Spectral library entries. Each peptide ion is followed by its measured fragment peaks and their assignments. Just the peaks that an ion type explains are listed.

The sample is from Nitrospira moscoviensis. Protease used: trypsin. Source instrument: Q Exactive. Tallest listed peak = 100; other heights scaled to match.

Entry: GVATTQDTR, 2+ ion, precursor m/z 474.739
> 792.381 : 17 [y7]
> 721.343 : 12 [y6]
> 620.296 : 17 [y5]
> 519.250 : 8 [y4]
> 391.193 : 5 [y3]
> 310.652 : 3 [y5²⁺]
> 302.139 : 2 [y5-NH3²⁺]
> 301.647 : 2 [y5-H2O²⁺]
> 276.165 : 45 [y2]
> 230.112 : 2 [int(TQ)]
> 228.133 : 8 [b3]
> 203.102 : 2 [int(TT)]
> 185.091 : 3 [int(TT-H2O)]
> 175.118 : 18 [y1]
> 173.091 : 8 [int(AT)]
> 171.111 : 2 [int(VA)]
> 158.090 : 5 [y1-NH3]
> 157.096 : 46 [b2]
> 155.081 : 2 [int(AT-H2O)]
> 145.096 : 7 [int(AT-CO)]
> 129.102 : 100 [a2]
> 112.087 : 4 [imm(R-NH3)]
> 101.071 : 3 [imm(Q)]
> 84.045 : 5 [imm(Q-NH3)]
> 74.060 : 11 [imm(T)]
> 72.081 : 26 [imm(V)]
Assignment confidence: 99%

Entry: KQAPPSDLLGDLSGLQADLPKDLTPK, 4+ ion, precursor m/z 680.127
> 1225.682 : 15 [y11]
> 1208.667 : 17 [y11-NH3]
> 1122.589 : 15 [b11]
> 1097.624 : 39 [y10]
> 1026.588 : 27 [y9]
> 911.557 : 27 [y8]
> 884.482 : 20 [y17²⁺]
> 837.449 : 83 [b8]
> 820.425 : 13 [b8-NH3]
> 809.450 : 11 [a8]
> 798.474 : 43 [y7]
> 741.911 : 17 [y14²⁺]
> 724.364 : 100 [b7]
> 698.903 : 14 [y13²⁺ 13C]
> 698.400 : 14 [y13²⁺]
> 623.342 : 14 [int(PPSDLL)]
> 613.348 : 9 [y11²⁺]
> 555.317 : 40 [y5-H2O]
> 510.259 : 14 [int(PPSDL)]
> 458.300 : 16 [y4]
> 440.292 : 10 [y4-H2O]
> 397.173 : 43 [int(PPSD)]
> 345.216 : 14 [y3]
> 328.199 : 28 [b3]
> 327.205 : 19 [y3-H2O]
> 312.192 : 17 [int(LTP)]
> 311.173 : 10 [b3-NH3]
> 299.172 : 15 [int(GLQ)]
> 286.141 : 27 [int(LGD)]
> 258.145 : 17 [int(LSG)]
> 244.166 : 91 [y2]
> 242.150 : 9 [int(LQ)]
> 240.135 : 15 [b2-NH3]
> 239.151 : 19 [b2-H2O]
> 229.118 : 10 [int(DL)]
> 226.156 : 25 [y2-H2O]
> 221.138 : 13 [y4-NH3²⁺]
> 215.139 : 10 [int(LT)]
> 211.145 : 10 [int(LP)]
> 201.124 : 33 [int(LS)]
> 200.104 : 12 [int(QA)]
> 187.072 : 22 [int(AD)]
Assignment confidence: 99%

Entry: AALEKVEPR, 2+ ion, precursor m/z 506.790
> 757.410 : 20 [y6]
> 628.372 : 23 [y5]
> 500.277 : 19 [y4]
> 435.754 : 8 [y7²⁺]
> 401.214 : 8 [y3]
> 272.170 : 55 [y2]
> 256.164 : 16 [b3]
> 255.144 : 8 [y2-NH3]
> 175.118 : 15 [y1]
> 143.081 : 14 [b2]
> 115.086 : 13 [a2]
> 86.096 : 100 [imm(L/I)]
> 84.081 : 21 [imm(K-NH3)]
> 84.045 : 6 [imm(E-H2O)]
> 72.081 : 19 [imm(V)]
Assignment confidence: 99%